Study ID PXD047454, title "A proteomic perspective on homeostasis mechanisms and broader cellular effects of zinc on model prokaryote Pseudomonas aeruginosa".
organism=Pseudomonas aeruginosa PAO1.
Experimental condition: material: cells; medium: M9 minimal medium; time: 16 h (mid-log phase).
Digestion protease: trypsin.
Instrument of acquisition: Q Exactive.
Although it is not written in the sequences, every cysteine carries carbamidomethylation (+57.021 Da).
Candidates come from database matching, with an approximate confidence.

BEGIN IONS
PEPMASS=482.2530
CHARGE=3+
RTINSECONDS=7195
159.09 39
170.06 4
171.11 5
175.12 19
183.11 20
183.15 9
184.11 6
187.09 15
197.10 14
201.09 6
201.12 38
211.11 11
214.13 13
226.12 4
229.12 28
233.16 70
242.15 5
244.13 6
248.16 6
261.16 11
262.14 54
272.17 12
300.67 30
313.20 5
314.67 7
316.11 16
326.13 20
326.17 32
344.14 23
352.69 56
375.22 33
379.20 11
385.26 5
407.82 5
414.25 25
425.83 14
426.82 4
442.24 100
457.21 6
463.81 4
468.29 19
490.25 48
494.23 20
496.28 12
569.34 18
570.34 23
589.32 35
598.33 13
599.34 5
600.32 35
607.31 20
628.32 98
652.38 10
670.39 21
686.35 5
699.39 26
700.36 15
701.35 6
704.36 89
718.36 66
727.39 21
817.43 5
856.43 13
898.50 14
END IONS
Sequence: GRVEWVEVDLDK [99%]
Modifications: none
Formula: C64H101N17O21
Monoisotopic mass: 1443.7358 Da
Precursor mass error: +1.0 ppm
Intensity explained: 55%
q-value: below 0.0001
Protein match: Small ribosomal subunit protein uS4 (rpsD, O52759)
Protein positions: 166-177
Species: Pseudomonas aeruginosa
Precursor neutral mass: 1443.737 Da
Assignments: 262.14 is y2; 375.22 is y3; 490.25 is y4; 589.32 is y5; 718.36 is y6; 817.43 is y7; 214.13 is b2; 313.20 is b3; 442.24 is b4; 628.32 is b5; 314.67 is b5++; 727.39 is b6; 856.43 is b7; 244.13 is y2-H2O; 607.31 is y10-H2O++; 197.10 is b2-NH3; 414.25 is a4; 600.32 is a5; 699.39 is a6; 201.12 is VE-CO internal; 211.11 is VE-H2O internal; 229.12 is VE internal; 326.13 is EVD-H2O internal; 344.14 is EVD internal; 159.09 is immonium W